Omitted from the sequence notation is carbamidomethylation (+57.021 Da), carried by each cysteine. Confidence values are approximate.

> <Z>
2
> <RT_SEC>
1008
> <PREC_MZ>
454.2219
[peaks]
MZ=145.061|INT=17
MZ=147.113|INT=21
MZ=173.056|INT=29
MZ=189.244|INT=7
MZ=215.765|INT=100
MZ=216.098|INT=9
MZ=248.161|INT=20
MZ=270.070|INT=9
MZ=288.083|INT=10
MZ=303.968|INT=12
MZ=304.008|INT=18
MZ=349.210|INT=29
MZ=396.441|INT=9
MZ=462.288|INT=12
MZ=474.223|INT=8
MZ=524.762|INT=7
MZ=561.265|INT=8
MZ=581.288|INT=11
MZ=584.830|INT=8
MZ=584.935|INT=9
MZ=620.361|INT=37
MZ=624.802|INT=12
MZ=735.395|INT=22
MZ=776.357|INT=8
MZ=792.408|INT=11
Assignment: DGDGTITTK
Match probability: 0.99
Other candidates: none
PTMs: none | Theoretical neutral mass: 906.4294 Da | Precursor error: -0.2 ppm | Intensity explained: 49% | Cleavages seen: 7 of 8 | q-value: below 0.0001 | Observed mass: 906.429 Da
Annotation:
- 147.113: y1
- 248.161: y2
- 349.210: y3
- 462.288: y4
- 620.361: y6
- 735.395: y7
- 792.408: y8
- 173.056: b2
- 288.083: b3
- 270.070: b3-H2O
- 145.061: a2

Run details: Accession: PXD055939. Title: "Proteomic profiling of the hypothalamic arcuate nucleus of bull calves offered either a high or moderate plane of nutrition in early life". The biological source of the sample is Bos taurus. The protein sample was treated with trypsin for digestion. MS/MS on Q Exactive HF, fragmentation by HCD.